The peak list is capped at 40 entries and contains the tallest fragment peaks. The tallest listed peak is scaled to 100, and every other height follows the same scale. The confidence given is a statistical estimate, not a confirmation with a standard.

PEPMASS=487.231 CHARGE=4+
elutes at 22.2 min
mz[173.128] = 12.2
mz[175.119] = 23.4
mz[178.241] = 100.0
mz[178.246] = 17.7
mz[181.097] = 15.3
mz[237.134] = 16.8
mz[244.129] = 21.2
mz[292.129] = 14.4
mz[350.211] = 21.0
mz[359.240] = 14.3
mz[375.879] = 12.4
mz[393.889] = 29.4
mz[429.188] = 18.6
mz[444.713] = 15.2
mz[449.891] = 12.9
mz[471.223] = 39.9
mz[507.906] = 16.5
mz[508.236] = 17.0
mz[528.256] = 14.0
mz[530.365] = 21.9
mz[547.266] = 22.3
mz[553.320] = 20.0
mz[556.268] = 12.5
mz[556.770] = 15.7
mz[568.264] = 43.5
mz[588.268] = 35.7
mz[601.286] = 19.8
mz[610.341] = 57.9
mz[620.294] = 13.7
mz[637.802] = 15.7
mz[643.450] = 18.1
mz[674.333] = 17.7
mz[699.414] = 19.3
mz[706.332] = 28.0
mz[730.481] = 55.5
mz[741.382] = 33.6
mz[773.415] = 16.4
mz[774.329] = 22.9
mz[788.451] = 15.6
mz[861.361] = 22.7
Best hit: SGVYQHVTGEM[Oxidation]MGGHAIR (confidence 95%)
PTMs: oxidation on M11
Cleavages seen: 12 of 17
Protein: Cathepsin B (CTSB, P07858)
Neutral mass: 1944.895 Da
Residues the ladder does not order: Y4-Q5, T8-E10, G14-H15, A16-I17
Peak identities:
y1: 175.119
b3: 244.129
y3: 359.240
int(YQH): 429.188
y8²⁺: 444.713
y13³⁺: 471.223
int(VYQH): 528.256
y5: 553.320
y11-CH4SO²⁺: 556.268
y11-CH4SO²⁺+i: 556.770
y15³⁺: 568.264
y11²⁺: 588.268
y16³⁺: 601.286
y6: 610.341
y17³⁺: 620.294
y12²⁺: 637.802
y13-CH4SO²⁺: 674.333
y13²⁺: 706.332
y7: 741.382

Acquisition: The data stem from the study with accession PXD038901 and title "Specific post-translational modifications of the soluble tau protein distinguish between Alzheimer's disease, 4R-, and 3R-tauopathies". This one is from Homo sapiens. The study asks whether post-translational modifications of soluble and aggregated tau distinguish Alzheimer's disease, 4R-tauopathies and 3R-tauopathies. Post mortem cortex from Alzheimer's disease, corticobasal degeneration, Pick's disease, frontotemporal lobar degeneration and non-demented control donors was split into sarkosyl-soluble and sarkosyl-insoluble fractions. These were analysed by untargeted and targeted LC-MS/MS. Experimental condition: material: post mortem brain cortex. The peptides come from proteins digested with trypsin. The spectra come from Orbitrap Fusion Lumos, and fragmentation was by HCD.